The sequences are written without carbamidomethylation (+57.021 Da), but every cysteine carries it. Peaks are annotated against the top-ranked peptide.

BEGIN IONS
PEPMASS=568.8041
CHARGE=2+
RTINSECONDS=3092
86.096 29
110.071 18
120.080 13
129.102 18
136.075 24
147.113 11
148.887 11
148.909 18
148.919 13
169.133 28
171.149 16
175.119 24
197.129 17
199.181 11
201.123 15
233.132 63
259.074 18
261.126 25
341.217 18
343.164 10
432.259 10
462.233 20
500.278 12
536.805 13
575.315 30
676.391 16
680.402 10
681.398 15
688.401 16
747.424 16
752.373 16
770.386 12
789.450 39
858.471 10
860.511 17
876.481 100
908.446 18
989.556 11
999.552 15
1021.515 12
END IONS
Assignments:
y1 +R	175.119
y4 +SAE	462.233
y5 +L	575.315
y6 +L	688.401
y7 +T	789.450
y8 +S	876.481
y9 +L	989.556
b2 +M[Oxidation]L	261.126
y8-H2O	858.471
b2-CH4SO	197.129
a2	233.132
precursor-CH4SO++	536.805
internal-LS	201.123
L/I immonium	86.096
Interpretation: M[Oxidation]LSTLLSAER
Confidence in the match: very high
Protein: Alpha-carbonic anhydrase domain-containing protein (TGME49_297070, S8FBC4); Organism: Toxoplasma gondii; Order taken from the database: S7-E9

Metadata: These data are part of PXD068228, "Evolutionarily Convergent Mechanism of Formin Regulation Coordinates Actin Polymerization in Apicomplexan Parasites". The sample originates from Toxoplasma gondii ME49. Conditions of this sample: strain: ME49; extract: in-gel tryptic digest. Digested with trypsin. Spectra were acquired on Orbitrap Eclipse.